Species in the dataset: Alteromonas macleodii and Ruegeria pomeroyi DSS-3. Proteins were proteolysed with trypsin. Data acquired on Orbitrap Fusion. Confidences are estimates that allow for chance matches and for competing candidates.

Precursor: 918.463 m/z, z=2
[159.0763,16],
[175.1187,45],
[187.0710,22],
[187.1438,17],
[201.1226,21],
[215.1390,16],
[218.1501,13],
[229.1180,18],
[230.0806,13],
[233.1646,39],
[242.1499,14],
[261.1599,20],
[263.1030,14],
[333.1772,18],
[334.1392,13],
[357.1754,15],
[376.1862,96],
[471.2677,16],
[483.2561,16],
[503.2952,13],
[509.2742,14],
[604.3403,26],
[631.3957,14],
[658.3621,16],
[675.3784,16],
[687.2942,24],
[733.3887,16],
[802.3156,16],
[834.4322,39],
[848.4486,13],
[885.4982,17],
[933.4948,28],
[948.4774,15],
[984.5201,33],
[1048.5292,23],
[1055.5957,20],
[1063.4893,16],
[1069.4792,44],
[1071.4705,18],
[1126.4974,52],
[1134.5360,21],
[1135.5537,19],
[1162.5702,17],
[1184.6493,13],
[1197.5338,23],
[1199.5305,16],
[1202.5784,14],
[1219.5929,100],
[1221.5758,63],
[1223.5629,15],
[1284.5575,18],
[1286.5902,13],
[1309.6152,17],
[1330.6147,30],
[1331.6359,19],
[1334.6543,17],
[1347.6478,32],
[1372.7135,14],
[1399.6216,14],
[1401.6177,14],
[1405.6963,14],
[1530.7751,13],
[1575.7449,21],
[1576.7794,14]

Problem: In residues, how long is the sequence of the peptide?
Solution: 16 residues long.

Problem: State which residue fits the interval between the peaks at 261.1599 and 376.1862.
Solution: The match is aspartate (D): gap 115.0263, residue mass 115.0269.

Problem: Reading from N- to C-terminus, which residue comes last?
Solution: Arginine, R.

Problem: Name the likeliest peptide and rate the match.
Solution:
1. IFDLQGNDVTETTLNR	secure

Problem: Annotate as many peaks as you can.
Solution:
| m/z | ion |
|---|---|
| 175.1187 | y(1) |
| 233.1646 | a(2) |
| 261.1599 | b(2) |
| 357.1754 | int(DLQ) |
| 376.1862 | b(3) |
| 503.2952 | y(4) |
| 604.3403 | y(5) |
| 733.3887 | y(6) |
| 834.4322 | y(7) |
| 933.4948 | y(8) |
| 1048.5292 | y(9) |
| 1162.5702 | y(10) |
| 1202.5784 | y(11)-NH3 |
| 1219.5929 | y(11) |
| 1330.6147 | y(12)-NH3 |
| 1347.6478 | y(12) |
| 1575.7449 | y(14) |
Apparently also in the isolation window: GEFTDSAGPGIDMYSMR, 2+, precursor 917.39. Ions: b(2) 187.0710, b(3) 334.1392, y(5) 687.2942, y(9) 1069.4792, y(10) 1126.4974, y(11) 1197.5338